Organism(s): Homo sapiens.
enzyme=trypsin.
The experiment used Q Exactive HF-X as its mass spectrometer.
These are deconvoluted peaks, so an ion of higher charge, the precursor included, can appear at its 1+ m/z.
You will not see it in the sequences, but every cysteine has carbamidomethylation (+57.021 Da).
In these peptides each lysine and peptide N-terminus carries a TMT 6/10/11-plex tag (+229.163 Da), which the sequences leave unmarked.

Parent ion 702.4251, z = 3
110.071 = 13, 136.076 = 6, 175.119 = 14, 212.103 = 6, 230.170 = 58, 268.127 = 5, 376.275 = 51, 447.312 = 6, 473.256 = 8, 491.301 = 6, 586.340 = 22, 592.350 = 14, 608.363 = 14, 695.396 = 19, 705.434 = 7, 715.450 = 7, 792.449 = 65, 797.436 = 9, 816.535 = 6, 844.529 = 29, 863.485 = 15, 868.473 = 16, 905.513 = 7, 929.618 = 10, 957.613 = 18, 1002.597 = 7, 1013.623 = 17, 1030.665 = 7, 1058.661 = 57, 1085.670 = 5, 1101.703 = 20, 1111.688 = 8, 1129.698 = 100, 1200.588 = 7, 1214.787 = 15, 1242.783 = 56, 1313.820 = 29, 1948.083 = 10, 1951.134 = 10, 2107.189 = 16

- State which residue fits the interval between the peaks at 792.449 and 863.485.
  The step is 71.036; alanine (A) has residue mass 71.037 and matches it.

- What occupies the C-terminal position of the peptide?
  Lysine (K)

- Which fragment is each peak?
  376.28 → y1
608.36 → y3
695.40 → y4
792.45 → y5
863.49 → y6
844.53 → b3
957.61 → b4
1058.66 → b5
1129.70 → b6
1242.78 → b7
1313.82 → b8
1111.69 → b6-H2O
816.54 → a3
929.62 → a4
1030.67 → a5
1101.70 → a6
1214.79 → a7
230.17 → tag ion

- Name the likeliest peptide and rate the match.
    QKEITALAPSTMK: 99%